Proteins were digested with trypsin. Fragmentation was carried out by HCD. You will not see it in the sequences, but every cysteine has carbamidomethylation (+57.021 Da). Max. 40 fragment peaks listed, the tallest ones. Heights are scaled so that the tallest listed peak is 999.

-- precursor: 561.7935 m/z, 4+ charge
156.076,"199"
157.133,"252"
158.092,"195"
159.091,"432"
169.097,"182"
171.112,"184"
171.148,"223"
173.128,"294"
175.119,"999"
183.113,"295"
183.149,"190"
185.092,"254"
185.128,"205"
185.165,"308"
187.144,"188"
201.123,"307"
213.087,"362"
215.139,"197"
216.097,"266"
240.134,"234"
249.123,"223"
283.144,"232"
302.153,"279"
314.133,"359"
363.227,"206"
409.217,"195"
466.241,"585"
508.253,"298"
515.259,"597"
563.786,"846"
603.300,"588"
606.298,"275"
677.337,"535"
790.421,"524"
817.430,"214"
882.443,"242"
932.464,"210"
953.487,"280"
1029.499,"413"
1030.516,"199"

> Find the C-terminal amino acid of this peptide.
Arginine [R].

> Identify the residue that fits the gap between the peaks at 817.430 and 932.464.
The gap equals 115.034 and corresponds to aspartate (D), which has a residue mass of 115.027.

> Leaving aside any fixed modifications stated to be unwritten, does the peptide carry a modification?
No, there is none to report.

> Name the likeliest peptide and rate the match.
GGGPSHLAILSQPPDTIHGSFR
Probability: 99%

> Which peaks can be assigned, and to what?
157.133: internal LA-CO
158.092: y1-NH3
173.128: internal LS-CO
175.119: y1
183.113: internal LS-H2O
185.092: internal PS
185.128: internal LA
187.144: internal TI-CO
201.123: internal LS
213.087: internal PD
215.139: internal TI
216.097: internal SQ
302.153: y5++
314.133: internal PDT
409.217: y3
466.241: y4
515.259: y9++
563.786: y10++
603.300: y5
606.298: b7
677.337: b8
790.421: b9
817.430: y7
932.464: y8

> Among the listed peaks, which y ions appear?
y1, y3, y4, y5, y7, y8, y9 and y10.

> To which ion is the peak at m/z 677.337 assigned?
It is b8 at m/z 677.337: the first 8 residues (GGGPSHLA), charge 1+.

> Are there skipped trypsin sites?
No site was missed.

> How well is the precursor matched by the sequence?
The expected m/z is 561.7935, making the error +0.1 ppm.